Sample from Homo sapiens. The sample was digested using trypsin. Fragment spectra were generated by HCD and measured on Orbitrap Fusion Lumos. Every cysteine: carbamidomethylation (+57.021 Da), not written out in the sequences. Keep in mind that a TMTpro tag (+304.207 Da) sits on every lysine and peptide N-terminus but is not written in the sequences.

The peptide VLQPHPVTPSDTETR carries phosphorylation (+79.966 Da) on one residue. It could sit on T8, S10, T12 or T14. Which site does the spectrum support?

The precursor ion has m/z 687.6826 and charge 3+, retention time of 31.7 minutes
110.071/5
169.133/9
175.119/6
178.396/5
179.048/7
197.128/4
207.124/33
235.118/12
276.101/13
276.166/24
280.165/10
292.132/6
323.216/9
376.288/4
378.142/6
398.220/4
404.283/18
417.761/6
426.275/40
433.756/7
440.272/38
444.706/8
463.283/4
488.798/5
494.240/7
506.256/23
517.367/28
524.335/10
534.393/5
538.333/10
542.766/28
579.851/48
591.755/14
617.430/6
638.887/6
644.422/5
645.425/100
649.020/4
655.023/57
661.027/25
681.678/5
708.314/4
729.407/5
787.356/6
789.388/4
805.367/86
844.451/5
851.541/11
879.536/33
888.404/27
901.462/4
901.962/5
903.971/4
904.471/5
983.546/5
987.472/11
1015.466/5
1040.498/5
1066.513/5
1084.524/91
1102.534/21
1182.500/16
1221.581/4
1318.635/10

The modification is assigned to T8: VLQPHPVT(+79.97)PSDTETR. Localization to T8 is in line with y6 at 708.314 and y7 at 805.367; localization to S10 is not. Modification at T8 explains y4 at 506.256, y6 at 708.314 and y7 at 805.367; modification at T12 does not. y2 at 276.166, y4 at 506.256 and y7 at 805.367 will fit T8 but will not fit T14.

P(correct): 99%
Fragment annotation:
645.425 → b3
1084.524 → y10-H3PO4
805.367 → y7
655.023 → prec-H3PO4^3
579.851 → b8-H3PO4^2
440.272 → b5^2
879.536 → b5
207.124 → int. PH-CO
517.367 → b2
542.766 → y10-H3PO4^2
888.404 → y8-H3PO4
276.166 → y2
506.256 → y4
404.283 → b1
1182.500 → y10
591.755 → y10^2
235.118 → int. PH
987.472 → y9-H3PO4
851.541 → a5
538.333 → b7^2
1318.635 → y12-H3PO4
169.133 → int. PV-CO
444.706 → y8-H3PO4^2
494.240 → y9-H3PO4^2
175.119 → y1
378.142 → int. PVT(+79.97)
787.356 → y7-H2O
617.430 → a3
110.071 → immonium H
844.451 → b13-H3PO4^2
681.678 → prec-H2O^3
488.798 → b6^2
729.407 → b11-H3PO4^2
1221.581 → y11-H3PO4
197.128 → int. PV
376.288 → a1
708.314 → y6